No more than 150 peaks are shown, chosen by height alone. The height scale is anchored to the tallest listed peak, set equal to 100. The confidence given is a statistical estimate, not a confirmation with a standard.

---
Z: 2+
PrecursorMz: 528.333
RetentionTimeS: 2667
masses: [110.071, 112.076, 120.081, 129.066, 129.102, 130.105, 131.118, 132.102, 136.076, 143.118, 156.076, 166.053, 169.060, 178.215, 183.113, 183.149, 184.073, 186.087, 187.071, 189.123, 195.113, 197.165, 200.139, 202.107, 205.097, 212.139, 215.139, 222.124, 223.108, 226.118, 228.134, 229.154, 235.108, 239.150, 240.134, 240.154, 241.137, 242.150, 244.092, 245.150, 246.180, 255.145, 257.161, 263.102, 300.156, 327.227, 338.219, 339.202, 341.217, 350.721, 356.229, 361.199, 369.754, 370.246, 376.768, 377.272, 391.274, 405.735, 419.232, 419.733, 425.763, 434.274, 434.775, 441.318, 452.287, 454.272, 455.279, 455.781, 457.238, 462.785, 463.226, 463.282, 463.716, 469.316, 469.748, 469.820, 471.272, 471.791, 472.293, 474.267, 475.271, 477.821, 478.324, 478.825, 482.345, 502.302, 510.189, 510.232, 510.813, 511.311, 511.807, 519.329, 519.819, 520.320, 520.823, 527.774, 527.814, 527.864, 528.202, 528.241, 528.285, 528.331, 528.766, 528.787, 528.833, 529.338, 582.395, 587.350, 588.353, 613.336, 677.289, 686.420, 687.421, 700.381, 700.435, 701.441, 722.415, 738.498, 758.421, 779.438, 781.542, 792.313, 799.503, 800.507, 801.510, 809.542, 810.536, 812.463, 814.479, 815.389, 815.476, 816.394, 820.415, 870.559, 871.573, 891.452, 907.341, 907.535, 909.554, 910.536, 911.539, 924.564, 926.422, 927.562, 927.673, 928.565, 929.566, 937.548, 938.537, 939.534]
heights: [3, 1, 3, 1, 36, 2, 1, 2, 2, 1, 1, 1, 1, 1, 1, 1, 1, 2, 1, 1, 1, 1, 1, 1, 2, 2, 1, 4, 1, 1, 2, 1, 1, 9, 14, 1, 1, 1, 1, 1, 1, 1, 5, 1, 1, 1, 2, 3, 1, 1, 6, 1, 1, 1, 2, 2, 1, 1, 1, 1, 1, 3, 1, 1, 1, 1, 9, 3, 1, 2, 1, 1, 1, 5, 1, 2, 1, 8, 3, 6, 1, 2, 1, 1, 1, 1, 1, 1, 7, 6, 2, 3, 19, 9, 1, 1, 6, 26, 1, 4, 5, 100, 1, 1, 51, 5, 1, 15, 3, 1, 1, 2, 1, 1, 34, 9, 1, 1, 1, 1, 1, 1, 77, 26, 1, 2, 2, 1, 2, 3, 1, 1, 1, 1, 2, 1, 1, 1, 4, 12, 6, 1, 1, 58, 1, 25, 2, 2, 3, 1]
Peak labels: y1 +I = 132.102; y2 +G = 189.123; y4 +RE = 474.267; y5 +L = 587.350; y6 +L = 700.435; y6^2 = 350.721; y7 +V = 799.503; y8 +Q = 927.562; b2 +KQ = 257.161; b3 +V = 356.229; b4 +L = 469.316; b5 +L = 582.395; b6 +R = 738.498; b6^2 = 369.754; b7^2 +E = 434.274; b8 +G = 924.564; b8^2 = 462.785; y3-H2O = 300.156; y4-NH3 = 457.238; y8-H2O = 909.554; y8-NH3 = 910.536; y8-H2O^2 = 455.279; b2-H2O = 239.150; b2-NH3 = 240.134; b3-H2O = 338.219; b3-NH3 = 339.202; b4-NH3 = 452.287; b7-NH3^2 = 425.763; b8-NH3 = 907.535; b8-NH3^2 = 454.272; a4 = 441.318; precursor-H2O^2 = 519.329; precursor-NH3^2 = 519.819; precursor^2 = 528.331; int EG-H2O = 169.060; int EG = 187.071; int QV-CO = 200.139; int QV = 228.134; int QVL = 341.217; int VLLR = 482.345; b2-H2O M+1 = 240.154; b2-NH3 M+1 = 241.137; b7^2 M+1 = 434.775; y8-H2O^2 M+1 = 455.781; y4 M+1 = 475.271; precursor-NH3^2 M+1 = 520.320; precursor-NH3^2 M+2 = 520.823; precursor^2 M+1 = 528.833; precursor^2 M+2 = 529.338; y5 M+1 = 588.353; y6 M+1 = 701.441; y7 M+1 = 800.507; y7 M+2 = 801.510; y8-NH3 M+1 = 911.539; y8 M+1 = 928.565; y8 M+2 = 929.566
ID: KQVLLREGI
ID confidence: 99%
Molecular formula: C47H86N14O13
Protein: Cleavage and polyadenylation specificity factor subunit 2 (CPSF2, Q9P2I0)
Measured neutral mass: 1054.651 Da
Order not fixed by the main ion series: none

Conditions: The origin of the sample is Homo sapiens. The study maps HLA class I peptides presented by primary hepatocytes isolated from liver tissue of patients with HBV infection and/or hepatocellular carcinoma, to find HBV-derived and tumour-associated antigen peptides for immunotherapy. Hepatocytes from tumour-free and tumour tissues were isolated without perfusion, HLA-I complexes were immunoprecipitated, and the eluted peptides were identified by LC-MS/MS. Conditions of this sample: extract: HLA-I bound peptides (immunoprecipitation). Data were acquired on peptides that had not been treated with a protease. Instrument = Orbitrap Fusion Lumos; fragmentation = HCD.